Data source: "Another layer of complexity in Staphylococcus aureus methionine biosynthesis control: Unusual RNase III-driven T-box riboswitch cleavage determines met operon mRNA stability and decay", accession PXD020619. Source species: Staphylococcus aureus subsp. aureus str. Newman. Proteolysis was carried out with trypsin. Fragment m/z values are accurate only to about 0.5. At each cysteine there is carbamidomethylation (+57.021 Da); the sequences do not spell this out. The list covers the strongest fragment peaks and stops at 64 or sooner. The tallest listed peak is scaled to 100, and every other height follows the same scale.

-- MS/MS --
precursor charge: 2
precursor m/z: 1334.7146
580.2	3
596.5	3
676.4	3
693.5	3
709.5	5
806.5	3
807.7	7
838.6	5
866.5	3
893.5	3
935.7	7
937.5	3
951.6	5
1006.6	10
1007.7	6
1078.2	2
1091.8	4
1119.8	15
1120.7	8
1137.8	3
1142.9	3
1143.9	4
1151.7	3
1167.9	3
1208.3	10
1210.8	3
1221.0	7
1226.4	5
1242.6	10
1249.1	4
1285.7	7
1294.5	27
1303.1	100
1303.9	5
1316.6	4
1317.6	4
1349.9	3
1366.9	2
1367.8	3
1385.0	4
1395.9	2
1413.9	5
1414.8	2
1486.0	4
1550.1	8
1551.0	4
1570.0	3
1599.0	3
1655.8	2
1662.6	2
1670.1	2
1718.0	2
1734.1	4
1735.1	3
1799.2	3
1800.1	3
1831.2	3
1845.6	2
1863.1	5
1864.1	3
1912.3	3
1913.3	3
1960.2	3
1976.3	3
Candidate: ANHEQIIEAIK[+8.0142]EM[+15.9949]SVLELNDLVK[+8.0142]
Estimated confidence: 0.99
Other contenders: n/a
Modified residues: a heavy SILAC label on K11, oxidation on M13 and a heavy SILAC label on K23
Molecular formula: C103[13C]12H194N26[15N]4O39S
Calculated mass: 2667.4124 Da
Precursor mass error: +0.8 ppm
Intensity explained: 41%
Backbone bonds with an ion: 15 of 22
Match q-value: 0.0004
Protein: Large ribosomal subunit protein bL12 (rplL, A6QEJ2)
Location: 2-24
Stretches of unproven order: A1-N2, H3-Q5, S14-V15, N19-L21, V22-K23
Marked peaks: 580.2 b5 | 596.5 y5 | 676.4 b6-17 | 693.5 b6 | 709.5 y6 | 806.5 b7 | 838.6 y7 | 935.7 b8 | 951.6 y8 | 1006.6 b9 | 1007.7 b9 isotope | 1091.8 a10 | 1119.8 b10 | 1120.7 b10 isotope | 1137.8 y10 | 1208.3 b21^2 | 1242.6 y21^2 | 1366.9 b12-18 | 1367.8 b12-17 | 1385.0 b12 | 1395.9 y12-18 | 1413.9 y12 | 1414.8 y12 isotope | 1550.1 y13 | 1551.0 y13 isotope | 1718.0 b15 | 1734.1 y15 | 1735.1 y15 isotope | 1831.2 b16 | 1863.1 y16 | 1864.1 y16 isotope | 1960.2 b17 | 1976.3 y17